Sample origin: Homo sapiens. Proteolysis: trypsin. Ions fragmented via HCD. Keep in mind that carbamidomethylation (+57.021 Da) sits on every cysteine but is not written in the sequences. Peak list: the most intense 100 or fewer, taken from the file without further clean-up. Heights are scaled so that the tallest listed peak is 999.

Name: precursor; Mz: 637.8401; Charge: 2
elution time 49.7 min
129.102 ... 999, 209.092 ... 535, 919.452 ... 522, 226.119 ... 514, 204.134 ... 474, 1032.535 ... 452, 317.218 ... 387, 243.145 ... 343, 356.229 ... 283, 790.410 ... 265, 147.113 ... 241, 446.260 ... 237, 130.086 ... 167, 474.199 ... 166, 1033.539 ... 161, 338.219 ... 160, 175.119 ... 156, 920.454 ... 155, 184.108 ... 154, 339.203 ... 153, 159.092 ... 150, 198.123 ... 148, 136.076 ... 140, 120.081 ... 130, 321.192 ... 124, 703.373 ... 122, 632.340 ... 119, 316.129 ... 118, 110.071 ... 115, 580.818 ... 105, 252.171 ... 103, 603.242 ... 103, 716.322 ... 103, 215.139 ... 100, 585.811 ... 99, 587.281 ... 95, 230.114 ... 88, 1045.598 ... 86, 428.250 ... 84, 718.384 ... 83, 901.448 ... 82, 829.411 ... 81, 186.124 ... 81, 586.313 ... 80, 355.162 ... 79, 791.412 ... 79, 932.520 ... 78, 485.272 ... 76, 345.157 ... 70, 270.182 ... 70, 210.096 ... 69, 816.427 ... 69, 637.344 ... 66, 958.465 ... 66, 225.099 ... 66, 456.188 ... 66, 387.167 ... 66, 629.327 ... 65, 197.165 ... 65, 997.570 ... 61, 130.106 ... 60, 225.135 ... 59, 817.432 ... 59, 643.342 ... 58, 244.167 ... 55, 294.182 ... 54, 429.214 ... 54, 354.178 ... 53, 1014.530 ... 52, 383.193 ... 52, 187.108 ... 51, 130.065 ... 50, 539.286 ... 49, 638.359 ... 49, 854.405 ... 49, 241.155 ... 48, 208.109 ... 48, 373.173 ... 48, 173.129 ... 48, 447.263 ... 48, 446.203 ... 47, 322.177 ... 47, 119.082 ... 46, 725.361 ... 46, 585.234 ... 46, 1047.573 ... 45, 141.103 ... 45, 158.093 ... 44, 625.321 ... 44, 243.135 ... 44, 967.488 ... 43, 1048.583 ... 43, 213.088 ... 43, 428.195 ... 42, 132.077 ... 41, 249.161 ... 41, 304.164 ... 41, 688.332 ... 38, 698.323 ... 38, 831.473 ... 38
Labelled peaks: y1 +K = 147.113, y2 +G = 204.134, y3 +L = 317.218, y4 +E = 446.260, y5 +W = 632.340, y6 +A = 703.373, y7 +S = 790.410, y8 +E = 919.452, y9 +L = 1032.535, y10++ +K = 580.818, b2 +NK = 243.145, b3 +L = 356.229, b4 +E = 485.272, b6 +SA = 643.342, b6++ = 322.177, b8 +WE = 958.465, y1-H2O = 129.102, y1-NH3 = 130.086, y2-H2O = 186.124, y2-NH3 = 187.108, y4-H2O = 428.250, y8-H2O = 901.448, y9-H2O = 1014.530, b2-H2O = 225.135, b2-NH3 = 226.119, b3-H2O = 338.219, b3-NH3 = 339.203, prec-NH3++ = 629.327, int LE-CO = 215.139, int LE = 243.135, int WE = 316.129, int SAW = 345.157, int AWE = 387.167, int WEL = 429.214, int ESAW = 474.199, immonium W = 159.092, y1-H2O isotope = 130.106, y4 isotope = 447.263, y7 isotope = 791.412, y8 isotope = 920.454, y9 isotope = 1033.539
Call: NKLESAWELGK
Match confidence: 99%
Modifications: none
Chemical formula: C57H91N15O18
Theoretical neutral mass: 1273.6667 Da
Precursor error: -0.8 ppm
Order not shown by the fragments: none